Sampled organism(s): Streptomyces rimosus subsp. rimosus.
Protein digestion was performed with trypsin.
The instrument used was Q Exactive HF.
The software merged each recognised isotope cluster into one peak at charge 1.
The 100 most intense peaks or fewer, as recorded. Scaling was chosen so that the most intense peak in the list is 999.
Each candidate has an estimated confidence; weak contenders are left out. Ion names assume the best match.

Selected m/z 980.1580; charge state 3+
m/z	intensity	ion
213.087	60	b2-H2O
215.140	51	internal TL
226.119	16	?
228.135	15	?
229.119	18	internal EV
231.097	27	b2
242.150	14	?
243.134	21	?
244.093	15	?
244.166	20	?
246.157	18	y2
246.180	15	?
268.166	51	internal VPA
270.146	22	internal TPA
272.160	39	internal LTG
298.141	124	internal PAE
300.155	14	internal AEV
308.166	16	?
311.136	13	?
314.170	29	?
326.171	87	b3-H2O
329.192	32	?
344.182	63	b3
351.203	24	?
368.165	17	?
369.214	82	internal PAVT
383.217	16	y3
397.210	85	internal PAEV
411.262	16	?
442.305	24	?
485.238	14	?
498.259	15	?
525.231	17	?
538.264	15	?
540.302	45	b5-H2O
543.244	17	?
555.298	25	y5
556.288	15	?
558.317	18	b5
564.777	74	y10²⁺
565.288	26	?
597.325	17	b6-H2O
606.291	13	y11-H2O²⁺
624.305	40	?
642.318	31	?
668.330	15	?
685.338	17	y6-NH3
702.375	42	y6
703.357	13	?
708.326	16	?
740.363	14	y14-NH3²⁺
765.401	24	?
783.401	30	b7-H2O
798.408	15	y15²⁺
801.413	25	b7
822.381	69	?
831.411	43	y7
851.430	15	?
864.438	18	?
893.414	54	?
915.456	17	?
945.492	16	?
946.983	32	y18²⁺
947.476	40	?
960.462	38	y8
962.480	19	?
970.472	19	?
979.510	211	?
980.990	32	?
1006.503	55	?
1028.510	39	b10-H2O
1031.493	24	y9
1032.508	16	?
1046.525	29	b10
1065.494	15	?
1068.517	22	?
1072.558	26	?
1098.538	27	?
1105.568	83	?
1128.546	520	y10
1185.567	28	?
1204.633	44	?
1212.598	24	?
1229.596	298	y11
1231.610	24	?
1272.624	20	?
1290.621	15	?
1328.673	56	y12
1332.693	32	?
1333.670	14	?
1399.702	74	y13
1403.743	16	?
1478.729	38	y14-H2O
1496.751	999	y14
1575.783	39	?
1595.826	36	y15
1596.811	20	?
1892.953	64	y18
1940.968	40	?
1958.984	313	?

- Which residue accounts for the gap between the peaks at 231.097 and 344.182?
  Observed difference: 113.085. Matching residue: leucine or isoleucine (L/I). Residue mass: 113.084.

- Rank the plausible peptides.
  ETLLTGWSGTPAEVPAVTPAEEFTAHAR
Match confidence: 99%

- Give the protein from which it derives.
  Dimodular nonribosomal peptide synthase (dhbF14, A0ABY3ZFU4), residues 559 to 586.

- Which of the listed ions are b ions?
  b2, b3, b5, b7 and b10.

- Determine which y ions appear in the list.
  y2, y3, y5, y6, y7, y8, y9, y10, y11, y12, y13, y14, y15 and y18.

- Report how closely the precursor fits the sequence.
  m/z calculated: 980.1576. Resulting error: +0.4 ppm.